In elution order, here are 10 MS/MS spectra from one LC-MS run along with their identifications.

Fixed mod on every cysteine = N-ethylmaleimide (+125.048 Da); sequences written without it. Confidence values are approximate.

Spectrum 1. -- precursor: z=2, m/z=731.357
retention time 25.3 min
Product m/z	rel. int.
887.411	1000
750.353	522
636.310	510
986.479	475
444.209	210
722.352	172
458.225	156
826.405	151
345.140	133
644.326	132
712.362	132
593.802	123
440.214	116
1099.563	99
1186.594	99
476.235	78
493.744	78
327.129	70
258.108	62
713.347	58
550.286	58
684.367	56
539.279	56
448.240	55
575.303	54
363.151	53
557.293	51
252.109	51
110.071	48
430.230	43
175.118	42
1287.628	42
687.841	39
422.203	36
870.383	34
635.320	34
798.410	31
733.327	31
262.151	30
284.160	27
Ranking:
  SSTSLVHNPNYSR, probability 99%
Calculated monoisotopic mass: 1460.7008 Da; Cleavages seen: 10 of 12
Peak identities: 110.071 = immonium H | 175.118 = y(1) | 252.109 = int HN | 258.108 = b(3)-H2O | 262.151 = y(2) | 345.140 = b(4)-H2O | 363.151 = b(4) | 444.209 = y(7) 2+ | 448.240 = a(5) | 458.225 = b(5)-H2O | 476.235 = b(5) | 493.744 = y(8) 2+ | 550.286 = y(9) 2+ | 557.293 = b(6)-H2O | 575.303 = b(6) | 593.802 = y(10) 2+ | 635.320 = y(11)-H2O 2+ | 636.310 = y(5) | 644.326 = y(11) 2+ | 684.367 = a(7) | 687.841 = y(12) 2+ | 712.362 = b(7) | 722.352 = parent-H2O 2+ | 733.327 = y(6)-NH3 | 750.353 = y(6) | 798.410 = a(8) | 826.405 = b(8) | 870.383 = y(7)-NH3 | 887.411 = y(7) | 986.479 = y(8) | 1099.563 = y(9) | 1186.594 = y(10)

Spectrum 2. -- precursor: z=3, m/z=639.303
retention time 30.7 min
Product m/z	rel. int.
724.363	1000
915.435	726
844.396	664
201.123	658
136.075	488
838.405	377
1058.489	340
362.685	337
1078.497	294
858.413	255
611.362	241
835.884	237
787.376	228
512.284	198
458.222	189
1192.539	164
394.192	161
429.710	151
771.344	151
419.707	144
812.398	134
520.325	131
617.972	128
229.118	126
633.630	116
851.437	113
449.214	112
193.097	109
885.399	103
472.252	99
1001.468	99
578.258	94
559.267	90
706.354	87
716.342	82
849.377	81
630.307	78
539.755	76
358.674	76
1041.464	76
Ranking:
  DLSRPM[Oxidation]AAGYNPDHVEK, probability 99%
Calculated monoisotopic mass: 1914.8894 Da; Cleavages seen: 11 of 16
Peak identities: 136.075 = immonium Y | 201.123 = a(2) | 229.118 = b(2) | 358.674 = b(6) 2+ | 362.685 = y(6) 2+ | 394.192 = b(7) 2+ | 419.707 = y(7) 2+ | 429.710 = b(8) 2+ | 449.214 = b(9)-H2O 2+ | 458.222 = b(9) 2+ | 472.252 = b(4) | 512.284 = y(4) | 539.755 = b(10) 2+ | 578.258 = int PDHVE | 617.972 = parent-CH4SO 3+ | 633.630 = parent-NH3 3+ | 706.354 = y(6)-H2O | 716.342 = b(6) | 724.363 = y(6) | 771.344 = b(14) 2+ | 787.376 = b(7) | 812.398 = y(15)-CH4SO 2+ | 835.884 = y(15)-NH3 2+ | 838.405 = y(7) | 844.396 = y(15) 2+ | 851.437 = b(9)-CH4SO | 858.413 = b(8) | 885.399 = b(16) 2+ | 915.435 = b(9) | 1001.468 = y(8) | 1041.464 = y(9)-NH3 | 1058.489 = y(9) | 1078.497 = b(10) | 1192.539 = b(11)

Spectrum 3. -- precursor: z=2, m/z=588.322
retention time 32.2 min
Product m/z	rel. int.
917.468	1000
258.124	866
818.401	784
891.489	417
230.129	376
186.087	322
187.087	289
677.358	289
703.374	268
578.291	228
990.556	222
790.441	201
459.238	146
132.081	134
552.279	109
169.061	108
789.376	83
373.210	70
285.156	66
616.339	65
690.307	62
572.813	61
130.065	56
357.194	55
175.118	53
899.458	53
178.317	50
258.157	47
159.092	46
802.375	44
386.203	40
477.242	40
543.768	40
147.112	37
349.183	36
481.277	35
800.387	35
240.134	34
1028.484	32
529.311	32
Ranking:
  GQVTLVTQSSR, probability 99%
Calculated monoisotopic mass: 1174.6306 Da; Cleavages seen: 8 of 10
Peak identities: 169.061 = b(2)-NH3 | 175.118 = y(1) | 186.087 = b(2) | 285.156 = b(3) | 349.183 = y(3) | 386.203 = b(4) | 477.242 = y(4) | 481.277 = b(5)-H2O | 578.291 = y(5) | 677.358 = y(6) | 790.441 = y(7) | 891.489 = y(8) | 990.556 = y(9)

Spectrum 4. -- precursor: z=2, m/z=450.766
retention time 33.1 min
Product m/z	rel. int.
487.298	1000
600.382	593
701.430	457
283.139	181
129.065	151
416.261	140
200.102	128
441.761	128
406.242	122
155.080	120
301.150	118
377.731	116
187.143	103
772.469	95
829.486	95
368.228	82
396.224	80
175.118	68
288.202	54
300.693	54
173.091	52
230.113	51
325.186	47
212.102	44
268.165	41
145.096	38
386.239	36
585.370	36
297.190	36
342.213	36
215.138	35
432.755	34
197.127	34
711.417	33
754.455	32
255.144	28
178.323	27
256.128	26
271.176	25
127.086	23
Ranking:
  AGATIAQIR, probability 99%
Calculated monoisotopic mass: 899.5189 Da; Cleavages seen: 8 of 8
Peak identities: 129.065 = b(2) | 145.096 = int AT-CO | 155.080 = int AT-H2O | 173.091 = int AT | 175.118 = y(1) | 187.143 = int TI-CO | 197.127 = int TI-H2O | 200.102 = b(3) | 212.102 = int GAT-H2O | 215.138 = int TI | 230.113 = int GAT | 271.176 = y(2)-NH3 | 283.139 = b(4)-H2O | 288.202 = y(2) | 300.693 = y(5) 2+ | 301.150 = b(4) | 342.213 = y(6)-H2O 2+ | 377.731 = y(7)-H2O 2+ | 396.224 = b(5)-H2O | 406.242 = y(8)-H2O 2+ | 416.261 = y(3) | 441.761 = parent-H2O 2+ | 487.298 = y(4) | 600.382 = y(5) | 701.430 = y(6) | 754.455 = y(7)-H2O | 772.469 = y(7) | 829.486 = y(8)

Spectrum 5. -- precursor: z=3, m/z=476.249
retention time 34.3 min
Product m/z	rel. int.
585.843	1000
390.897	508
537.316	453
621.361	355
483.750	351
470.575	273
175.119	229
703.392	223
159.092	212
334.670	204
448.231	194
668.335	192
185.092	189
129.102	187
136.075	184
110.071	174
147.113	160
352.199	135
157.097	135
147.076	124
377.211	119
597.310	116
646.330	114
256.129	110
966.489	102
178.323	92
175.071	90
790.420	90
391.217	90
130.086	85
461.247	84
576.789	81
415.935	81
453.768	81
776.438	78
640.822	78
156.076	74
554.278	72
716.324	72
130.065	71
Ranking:
  HRYPNLNAWQK, probability 99%
Calculated monoisotopic mass: 1425.7266 Da; Cleavages seen: 7 of 10
Peak identities: 110.071 = immonium H | 129.102 = y(1)-H2O | 130.086 = y(1)-NH3 | 136.075 = immonium Y | 147.113 = y(1) | 159.092 = immonium W | 334.670 = b(5) 2+ | 448.231 = b(7) 2+ | 461.247 = y(3) | 470.575 = parent-NH3 3+ | 483.750 = b(8) 2+ | 554.278 = b(4) | 576.789 = b(9) 2+ | 640.822 = b(10) 2+ | 646.330 = y(5) | 668.335 = b(5) | 966.489 = b(8)

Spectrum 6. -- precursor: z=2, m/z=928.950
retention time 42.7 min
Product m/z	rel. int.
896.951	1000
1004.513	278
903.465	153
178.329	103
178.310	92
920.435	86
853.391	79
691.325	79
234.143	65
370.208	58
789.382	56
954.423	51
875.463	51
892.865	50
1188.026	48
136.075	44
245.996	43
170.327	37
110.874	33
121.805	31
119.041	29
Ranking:
  RNYQEVITPNM[Oxidation]FNSK, probability 90%
Calculated monoisotopic mass: 1855.8887 Da; Cleavages seen: 4 of 14
Peak identities: 136.075 = immonium Y | 234.143 = y(2) | 691.325 = b(5) | 789.382 = y(7)-CH4SO | 853.391 = y(7) | 896.951 = parent-CH4SO 2+ | 903.465 = b(7) | 920.435 = parent-NH3 2+ | 954.423 = y(8) | 1004.513 = b(8)

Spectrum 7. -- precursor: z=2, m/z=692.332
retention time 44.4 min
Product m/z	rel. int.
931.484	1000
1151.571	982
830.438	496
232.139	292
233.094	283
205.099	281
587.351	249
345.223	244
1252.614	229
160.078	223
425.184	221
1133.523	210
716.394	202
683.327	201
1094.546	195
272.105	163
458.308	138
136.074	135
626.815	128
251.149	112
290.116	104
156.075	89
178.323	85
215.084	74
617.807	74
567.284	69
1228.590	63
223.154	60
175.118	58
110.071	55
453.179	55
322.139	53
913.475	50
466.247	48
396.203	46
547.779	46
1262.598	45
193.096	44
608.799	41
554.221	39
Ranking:
  MTGYTNEEIIGR, probability 99%
Calculated monoisotopic mass: 1382.6500 Da; Cleavages seen: 11 of 11
Peak identities: 136.074 = immonium Y | 175.118 = y(1) | 205.099 = a(2) | 215.084 = b(2)-H2O | 232.139 = y(2) | 233.094 = b(2) | 272.105 = b(3)-H2O | 290.116 = b(3) | 322.139 = int TGY | 345.223 = y(3) | 425.184 = a(4) | 453.179 = b(4) | 458.308 = y(4) | 466.247 = y(8) 2+ | 547.779 = y(9) 2+ | 554.221 = b(5) | 567.284 = y(10)-H2O 2+ | 587.351 = y(5) | 617.807 = y(11)-H2O 2+ | 626.815 = y(11) 2+ | 683.327 = parent-H2O 2+ | 716.394 = y(6) | 830.438 = y(7) | 913.475 = y(8)-H2O | 931.484 = y(8) | 1094.546 = y(9) | 1151.571 = y(10) | 1252.614 = y(11)

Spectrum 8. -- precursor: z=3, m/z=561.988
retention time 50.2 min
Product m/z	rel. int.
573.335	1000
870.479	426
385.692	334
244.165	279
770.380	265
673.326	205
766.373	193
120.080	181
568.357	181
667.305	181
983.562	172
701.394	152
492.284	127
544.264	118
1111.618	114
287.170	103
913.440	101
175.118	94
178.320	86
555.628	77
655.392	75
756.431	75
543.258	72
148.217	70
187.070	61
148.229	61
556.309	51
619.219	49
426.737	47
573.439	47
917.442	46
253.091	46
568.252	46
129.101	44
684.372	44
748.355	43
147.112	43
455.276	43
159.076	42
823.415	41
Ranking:
  RLQGISTNLQPSLTR, probability 99%
Calculated monoisotopic mass: 1682.9428 Da; Cleavages seen: 8 of 14
Peak identities: 175.118 = y(1) | 287.170 = y(5) 2+ | 426.737 = b(8)-H2O 2+ | 455.276 = b(4) | 492.284 = b(9) 2+ | 556.309 = b(10) 2+ | 568.357 = b(5) | 573.335 = y(5) | 655.392 = b(6) | 684.372 = y(6)-NH3 | 701.394 = y(6) | 756.431 = b(7) | 870.479 = b(8) | 983.562 = b(9) | 1111.618 = b(10)
Likely also present: DHSVEVVFPPSEQGR [z=3] - 253.091 = b(2) | 667.305 = b(6) | 673.326 = y(6) | 766.373 = b(7) | 770.380 = y(7) | 913.440 = b(8) | 917.442 = y(8)

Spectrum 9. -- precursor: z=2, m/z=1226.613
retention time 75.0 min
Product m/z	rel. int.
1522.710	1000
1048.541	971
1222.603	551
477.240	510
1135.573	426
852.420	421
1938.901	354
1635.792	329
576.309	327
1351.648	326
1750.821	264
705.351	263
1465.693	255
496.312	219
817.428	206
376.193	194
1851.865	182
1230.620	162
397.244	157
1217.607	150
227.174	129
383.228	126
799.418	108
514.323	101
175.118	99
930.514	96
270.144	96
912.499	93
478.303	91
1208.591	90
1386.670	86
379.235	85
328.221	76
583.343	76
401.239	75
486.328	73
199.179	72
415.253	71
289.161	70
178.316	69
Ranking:
  LLTSVSTDLGNESSPVFEVTSNR, probability 99%
Calculated monoisotopic mass: 2451.2129 Da; Cleavages seen: 20 of 22
Peak identities: 175.118 = y(1) | 199.179 = a(2) | 227.174 = b(2) | 289.161 = y(2) | 328.221 = b(3) | 376.193 = y(3) | 397.244 = b(4)-H2O | 401.239 = int LTSV | 415.253 = b(4) | 477.240 = y(4) | 486.328 = a(5) | 496.312 = b(5)-H2O | 514.323 = b(5) | 576.309 = y(5) | 583.343 = b(6)-H2O | 705.351 = y(6) | 799.418 = b(8)-H2O | 817.428 = b(8) | 852.420 = y(7) | 912.499 = b(9)-H2O | 930.514 = b(9) | 1048.541 = y(9) | 1135.573 = y(10) | 1217.607 = parent-H2O 2+ | 1222.603 = y(11) | 1230.620 = b(12) | 1351.648 = y(12) | 1386.670 = b(14)-H2O | 1465.693 = y(13) | 1522.710 = y(14) | 1635.792 = y(15) | 1750.821 = y(16) | 1851.865 = y(17) | 1938.901 = y(18)

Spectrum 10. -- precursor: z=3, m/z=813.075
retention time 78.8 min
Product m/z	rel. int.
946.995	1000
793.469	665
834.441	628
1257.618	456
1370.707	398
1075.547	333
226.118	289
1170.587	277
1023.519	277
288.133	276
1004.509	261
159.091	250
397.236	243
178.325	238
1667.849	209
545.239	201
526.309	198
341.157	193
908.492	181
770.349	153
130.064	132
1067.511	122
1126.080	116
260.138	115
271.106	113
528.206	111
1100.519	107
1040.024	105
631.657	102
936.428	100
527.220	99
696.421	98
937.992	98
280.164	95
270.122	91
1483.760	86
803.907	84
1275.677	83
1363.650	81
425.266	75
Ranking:
  WTAADPQPSILSFDDPAVTHLR, probability 99%
Calculated monoisotopic mass: 2436.2074 Da; Cleavages seen: 15 of 21
Peak identities: 159.091 = immonium W | 226.118 = int PQ | 260.138 = a(2) | 270.122 = b(2)-H2O | 288.133 = b(2) | 341.157 = b(3)-H2O | 397.236 = y(7) 2+ | 425.266 = y(3) | 526.309 = y(4) | 527.220 = b(5)-H2O | 545.239 = b(5) | 696.421 = y(6) | 770.349 = b(7) | 793.469 = y(7) | 834.441 = y(15) 2+ | 908.492 = y(8) | 936.428 = b(9)-H2O | 937.992 = y(17)-H2O 2+ | 946.995 = y(17) 2+ | 1004.509 = y(18) 2+ | 1023.519 = y(9) | 1040.024 = y(19) 2+ | 1067.511 = b(10) | 1075.547 = y(20) 2+ | 1126.080 = y(21) 2+ | 1170.587 = y(10) | 1257.618 = y(11) | 1370.707 = y(12)

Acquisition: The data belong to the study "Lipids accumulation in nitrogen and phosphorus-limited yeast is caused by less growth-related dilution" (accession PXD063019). The study covers Yarrowia lipolytica and Rhodotorula toruloides. Experimental condition: strain: IFO0880; material: cells; method: label-free data-dependent acquisition, Orbitrap Fusion Lumos. Enzymatic digestion was performed using trypsin. Tandem mass spectra were obtained by HCD.